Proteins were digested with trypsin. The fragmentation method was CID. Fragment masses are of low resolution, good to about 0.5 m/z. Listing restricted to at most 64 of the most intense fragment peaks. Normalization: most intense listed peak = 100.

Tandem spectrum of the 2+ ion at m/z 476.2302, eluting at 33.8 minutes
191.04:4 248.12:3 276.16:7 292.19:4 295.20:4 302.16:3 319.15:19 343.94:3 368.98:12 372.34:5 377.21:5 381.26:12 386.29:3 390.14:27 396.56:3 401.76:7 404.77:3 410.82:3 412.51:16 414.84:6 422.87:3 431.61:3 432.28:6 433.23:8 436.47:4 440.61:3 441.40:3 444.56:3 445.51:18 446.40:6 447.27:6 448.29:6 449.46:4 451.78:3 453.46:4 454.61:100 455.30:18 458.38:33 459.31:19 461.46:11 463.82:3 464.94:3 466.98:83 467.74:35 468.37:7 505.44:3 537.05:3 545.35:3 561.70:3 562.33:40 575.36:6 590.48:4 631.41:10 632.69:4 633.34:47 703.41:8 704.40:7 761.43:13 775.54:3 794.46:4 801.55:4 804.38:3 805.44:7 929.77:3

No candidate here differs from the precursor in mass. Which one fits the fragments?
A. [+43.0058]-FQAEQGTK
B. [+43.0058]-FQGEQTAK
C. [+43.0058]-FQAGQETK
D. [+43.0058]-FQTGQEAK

C, [+43.0058]-FQAGQETK. A count of matched b and y ions gives 11 for A, 8 for B, 14 for C and 6 for D.

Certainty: 90%
Labelled peaks:
466.98: precursor-H2O++
633.34: y6
562.33: y5
390.14: b3
319.15: b2
761.43: y7
381.26: y7++
805.44: b7
447.27: b4
575.36: b5
377.21: y3
191.04: b1
248.12: y2
545.35: y5-NH3
302.16: b2-NH3